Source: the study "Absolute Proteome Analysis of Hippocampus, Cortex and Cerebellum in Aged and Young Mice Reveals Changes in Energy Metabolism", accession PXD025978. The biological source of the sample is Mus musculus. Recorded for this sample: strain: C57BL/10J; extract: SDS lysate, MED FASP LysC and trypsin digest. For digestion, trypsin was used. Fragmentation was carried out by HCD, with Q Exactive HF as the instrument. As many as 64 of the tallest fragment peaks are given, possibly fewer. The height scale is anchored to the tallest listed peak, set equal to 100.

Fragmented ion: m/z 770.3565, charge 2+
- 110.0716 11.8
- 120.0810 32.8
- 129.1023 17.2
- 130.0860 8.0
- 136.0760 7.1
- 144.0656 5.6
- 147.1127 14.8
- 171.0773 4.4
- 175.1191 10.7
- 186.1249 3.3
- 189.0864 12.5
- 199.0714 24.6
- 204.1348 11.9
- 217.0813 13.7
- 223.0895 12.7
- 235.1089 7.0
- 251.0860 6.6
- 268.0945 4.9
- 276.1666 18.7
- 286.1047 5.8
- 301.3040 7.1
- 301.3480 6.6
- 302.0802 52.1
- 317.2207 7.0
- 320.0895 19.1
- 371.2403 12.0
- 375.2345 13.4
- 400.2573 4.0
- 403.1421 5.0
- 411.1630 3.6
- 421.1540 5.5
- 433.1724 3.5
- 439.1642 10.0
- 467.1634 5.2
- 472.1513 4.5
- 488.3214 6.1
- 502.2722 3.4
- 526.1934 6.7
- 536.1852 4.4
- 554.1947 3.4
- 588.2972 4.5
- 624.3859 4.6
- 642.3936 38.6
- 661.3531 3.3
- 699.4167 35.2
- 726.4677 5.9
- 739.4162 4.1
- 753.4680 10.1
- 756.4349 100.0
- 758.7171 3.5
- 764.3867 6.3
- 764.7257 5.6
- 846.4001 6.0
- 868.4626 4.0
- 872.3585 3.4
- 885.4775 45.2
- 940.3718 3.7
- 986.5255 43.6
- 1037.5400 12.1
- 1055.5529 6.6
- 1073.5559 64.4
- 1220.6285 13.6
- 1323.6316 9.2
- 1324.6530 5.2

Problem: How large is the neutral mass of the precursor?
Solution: First m/z − 1.00728, then × 2: 1538.698 Da.

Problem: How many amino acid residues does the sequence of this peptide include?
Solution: Number of residues: 14.

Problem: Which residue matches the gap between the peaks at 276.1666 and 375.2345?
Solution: Observed difference: 99.0679. Matching residue: valine (V). Residue mass: 99.0684.

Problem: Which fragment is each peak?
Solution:
y1 +R	175.1191
y2 +T	276.1666
y3 +V	375.2345
y4 +L	488.3214
y6 +PN	699.4167
y7 +G	756.4349
y8 +E	885.4775
y9 +T	986.5255
y10 +S	1073.5559
y11 +F	1220.6285
y12 +C	1323.6316
b2 +DT	217.0813
b3 +C	320.0895
b4 +F	467.1634
b5 +S	554.1947
y7-NH3	739.4162
y8-NH3	868.4626
y10-H2O	1055.5529
b2-H2O	199.0714
b3-H2O	302.0802
b5-H2O	536.1852
a2	189.0864
a4	439.1642
a5	526.1934
CF-CO internal	223.0895
FS internal	235.1089
CF internal	251.0860
Imm-F	120.0810

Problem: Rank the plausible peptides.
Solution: DTCFSTEGPNLVTR (confidence 0.99)

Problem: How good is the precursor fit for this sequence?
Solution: Theoretical m/z = 770.3590, thus error = -3.3 ppm.

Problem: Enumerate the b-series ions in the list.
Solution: b2, b3, b4 and b5.

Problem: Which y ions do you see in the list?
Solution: y1, y2, y3, y4, y6, y7, y8, y9, y10, y11 and y12.